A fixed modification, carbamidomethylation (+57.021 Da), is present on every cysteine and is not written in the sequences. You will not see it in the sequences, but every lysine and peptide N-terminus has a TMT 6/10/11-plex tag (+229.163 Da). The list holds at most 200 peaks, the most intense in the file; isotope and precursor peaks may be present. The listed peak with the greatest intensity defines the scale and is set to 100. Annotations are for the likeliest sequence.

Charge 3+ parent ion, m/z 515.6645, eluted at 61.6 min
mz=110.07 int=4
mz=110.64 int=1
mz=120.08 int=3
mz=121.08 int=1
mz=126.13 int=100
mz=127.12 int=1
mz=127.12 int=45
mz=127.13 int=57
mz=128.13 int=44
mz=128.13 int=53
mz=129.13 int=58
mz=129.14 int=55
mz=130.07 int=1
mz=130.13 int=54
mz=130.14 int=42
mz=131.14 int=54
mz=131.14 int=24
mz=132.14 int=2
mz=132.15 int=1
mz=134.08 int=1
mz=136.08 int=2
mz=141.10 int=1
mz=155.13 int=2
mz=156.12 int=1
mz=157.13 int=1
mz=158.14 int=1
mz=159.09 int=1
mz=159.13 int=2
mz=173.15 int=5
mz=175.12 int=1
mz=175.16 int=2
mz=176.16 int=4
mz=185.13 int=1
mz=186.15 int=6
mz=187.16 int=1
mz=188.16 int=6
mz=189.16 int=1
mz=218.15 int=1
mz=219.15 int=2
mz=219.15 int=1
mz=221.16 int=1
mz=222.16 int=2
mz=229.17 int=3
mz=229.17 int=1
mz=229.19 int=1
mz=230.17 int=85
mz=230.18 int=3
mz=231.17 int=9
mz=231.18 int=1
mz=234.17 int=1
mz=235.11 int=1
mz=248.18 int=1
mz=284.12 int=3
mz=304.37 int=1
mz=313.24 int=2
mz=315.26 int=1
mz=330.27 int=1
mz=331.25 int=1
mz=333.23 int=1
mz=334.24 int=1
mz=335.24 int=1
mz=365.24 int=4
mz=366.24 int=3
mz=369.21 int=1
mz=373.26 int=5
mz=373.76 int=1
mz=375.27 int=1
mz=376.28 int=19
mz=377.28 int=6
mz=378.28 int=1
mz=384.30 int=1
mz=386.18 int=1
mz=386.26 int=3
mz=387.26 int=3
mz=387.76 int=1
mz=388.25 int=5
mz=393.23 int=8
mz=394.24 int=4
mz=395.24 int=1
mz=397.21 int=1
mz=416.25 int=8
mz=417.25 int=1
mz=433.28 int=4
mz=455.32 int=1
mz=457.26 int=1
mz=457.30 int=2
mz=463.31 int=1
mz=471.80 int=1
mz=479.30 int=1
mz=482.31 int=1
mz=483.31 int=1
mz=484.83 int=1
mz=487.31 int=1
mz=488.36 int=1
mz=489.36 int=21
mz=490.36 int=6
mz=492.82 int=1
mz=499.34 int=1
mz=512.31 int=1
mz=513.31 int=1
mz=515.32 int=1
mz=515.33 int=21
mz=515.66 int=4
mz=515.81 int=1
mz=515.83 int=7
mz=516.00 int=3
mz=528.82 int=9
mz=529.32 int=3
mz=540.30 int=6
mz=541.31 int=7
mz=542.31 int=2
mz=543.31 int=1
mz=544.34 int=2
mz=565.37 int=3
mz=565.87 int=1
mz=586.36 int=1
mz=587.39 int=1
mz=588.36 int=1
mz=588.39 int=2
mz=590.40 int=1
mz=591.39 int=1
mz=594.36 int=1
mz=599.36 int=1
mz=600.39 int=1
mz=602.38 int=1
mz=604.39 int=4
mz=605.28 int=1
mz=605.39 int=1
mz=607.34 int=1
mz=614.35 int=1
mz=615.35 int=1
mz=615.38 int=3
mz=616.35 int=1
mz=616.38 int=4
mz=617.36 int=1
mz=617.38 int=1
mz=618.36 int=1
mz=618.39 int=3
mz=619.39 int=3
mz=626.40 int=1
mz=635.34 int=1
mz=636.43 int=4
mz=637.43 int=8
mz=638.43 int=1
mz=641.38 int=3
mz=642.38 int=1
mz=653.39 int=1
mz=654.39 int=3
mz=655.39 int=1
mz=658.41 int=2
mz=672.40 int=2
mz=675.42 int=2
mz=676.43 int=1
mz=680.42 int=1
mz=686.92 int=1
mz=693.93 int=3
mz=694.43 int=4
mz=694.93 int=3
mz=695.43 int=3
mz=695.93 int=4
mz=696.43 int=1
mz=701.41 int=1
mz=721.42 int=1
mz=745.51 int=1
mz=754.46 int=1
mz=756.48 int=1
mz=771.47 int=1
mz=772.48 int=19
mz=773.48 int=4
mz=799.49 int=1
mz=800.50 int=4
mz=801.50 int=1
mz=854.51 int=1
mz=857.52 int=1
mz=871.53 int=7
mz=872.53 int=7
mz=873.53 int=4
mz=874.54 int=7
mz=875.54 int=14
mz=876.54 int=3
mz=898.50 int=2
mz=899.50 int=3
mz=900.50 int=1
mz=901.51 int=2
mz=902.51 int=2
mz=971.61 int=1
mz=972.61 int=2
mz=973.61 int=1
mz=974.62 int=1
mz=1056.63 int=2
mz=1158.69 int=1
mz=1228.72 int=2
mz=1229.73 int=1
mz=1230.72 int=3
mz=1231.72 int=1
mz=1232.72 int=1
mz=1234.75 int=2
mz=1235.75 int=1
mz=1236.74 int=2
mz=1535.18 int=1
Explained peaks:
  126.13 tag reporter
  127.12 tag reporter
  127.12 tag reporter
  127.13 tag reporter
  128.13 tag reporter
  128.13 tag reporter
  129.13 tag reporter
  129.14 tag reporter
  130.13 tag reporter
  130.14 tag reporter
  131.14 tag reporter
  131.14 tag reporter
  132.14 tag reporter iso1
  132.15 tag reporter iso1
  159.09 immonium W
  230.17 intact tag
  231.17 intact tag iso1
  284.12 int. PAD
  376.28 y1
  377.28 y1 iso1
  378.28 y1 iso2
  387.26 b2^2+
  387.76 b2^2+ iso1
  388.25 a1
  397.21 int. PADL
  416.25 b1
  417.25 b1 iso1
  489.36 y2
  490.36 y2 iso1
  515.66 prec^3+
  516.00 prec^3+ iso1
  528.82 b5^2+
  529.32 b5^2+ iso1
  565.37 y6^2+
  565.87 y6^2+ iso1
  604.39 y3
  605.39 y3 iso1
  641.38 int. KPAD
  642.38 int. KPAD iso1
  675.42 y4
  676.43 y4 iso1
  745.51 a2
  754.46 y5-18
  756.48 b2-17
  772.48 y5
  773.48 y5 iso1
  1056.63 b5
Putative peptide: WKPADLK
Certainty: 0.99
Chemical formula: C65[13C]12H124N13[15N]3O16; Calculated monoisotopic mass: 1543.9695 Da; Error: +1.4 ppm; Intensity explained: 72%; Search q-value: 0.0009; Protein: 3-hydroxyisobutyryl-CoA hydrolase, mitochondrial (HIBCH, Q6NVY1); Protein positions: 359-365; Observed mass: 1543.972 Da

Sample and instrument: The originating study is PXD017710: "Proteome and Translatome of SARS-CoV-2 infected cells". Sample origin: Homo sapiens. Conditions of this sample: run type: fraction series; material: cells; fraction: 7. Peptides were generated by digestion with trypsin. Fragmentation by HCD; spectra measured on Q Exactive HF.